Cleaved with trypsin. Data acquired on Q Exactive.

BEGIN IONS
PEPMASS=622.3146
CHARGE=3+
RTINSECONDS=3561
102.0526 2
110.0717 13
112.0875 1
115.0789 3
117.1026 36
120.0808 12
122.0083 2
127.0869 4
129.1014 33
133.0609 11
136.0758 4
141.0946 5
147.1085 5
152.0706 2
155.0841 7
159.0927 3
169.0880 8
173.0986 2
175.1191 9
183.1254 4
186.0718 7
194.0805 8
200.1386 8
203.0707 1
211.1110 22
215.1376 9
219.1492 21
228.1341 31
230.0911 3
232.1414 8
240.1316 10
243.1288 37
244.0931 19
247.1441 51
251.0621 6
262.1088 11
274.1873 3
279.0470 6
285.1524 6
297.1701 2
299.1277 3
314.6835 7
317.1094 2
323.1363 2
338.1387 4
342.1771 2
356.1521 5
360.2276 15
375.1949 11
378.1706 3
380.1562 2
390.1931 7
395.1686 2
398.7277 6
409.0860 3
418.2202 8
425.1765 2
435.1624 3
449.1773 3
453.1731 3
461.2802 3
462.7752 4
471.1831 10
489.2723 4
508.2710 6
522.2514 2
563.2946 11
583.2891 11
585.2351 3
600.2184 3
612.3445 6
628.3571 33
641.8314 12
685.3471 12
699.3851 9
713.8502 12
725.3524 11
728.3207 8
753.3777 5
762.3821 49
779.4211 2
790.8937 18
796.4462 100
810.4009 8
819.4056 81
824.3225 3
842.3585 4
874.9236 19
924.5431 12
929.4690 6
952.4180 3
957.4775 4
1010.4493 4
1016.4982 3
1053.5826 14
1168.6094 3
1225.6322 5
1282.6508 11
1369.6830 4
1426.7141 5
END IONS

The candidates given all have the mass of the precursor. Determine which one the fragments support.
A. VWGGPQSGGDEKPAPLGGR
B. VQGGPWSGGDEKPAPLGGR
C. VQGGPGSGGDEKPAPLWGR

C; VQGGPGSGGDEKPAPLWGR.

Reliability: very strong, 99%
Assigned peaks:
| m/z | ion |
|---|---|
| 112.0875 | Imm-R-NH3 |
| 159.0927 | Imm-W |
| 175.1191 | y1 |
| 200.1386 | a2 |
| 211.1110 | b2-NH3 |
| 228.1341 | b2 |
| 232.1414 | y2 |
| 285.1524 | b3 |
| 314.6835 | y5^2 |
| 317.1094 | int. SGGD |
| 342.1771 | b4 |
| 398.7277 | y7^2 |
| 418.2202 | y3 |
| 462.7752 | y8^2 |
| 471.1831 | int. PGSGGD |
| 583.2891 | b7 |
| 628.3571 | y5 |
| 641.8314 | y12^2 |
| 685.3471 | y13^2 |
| 713.8502 | y14^2 |
| 753.3777 | y15-H2O^2 |
| 762.3821 | y15^2 |
| 779.4211 | y7-NH3 |
| 790.8937 | y16^2 |
| 796.4462 | y7 |
| 810.4009 | y17-H2O^2 |
| 819.4056 | y17^2 |
| 874.9236 | y18-NH3^2 |
| 924.5431 | y8 |
| 1053.5826 | y9 |
| 1168.6094 | y10 |
| 1225.6322 | y11 |
| 1282.6508 | y12 |
| 1369.6830 | y13 |
| 1426.7141 | y14 |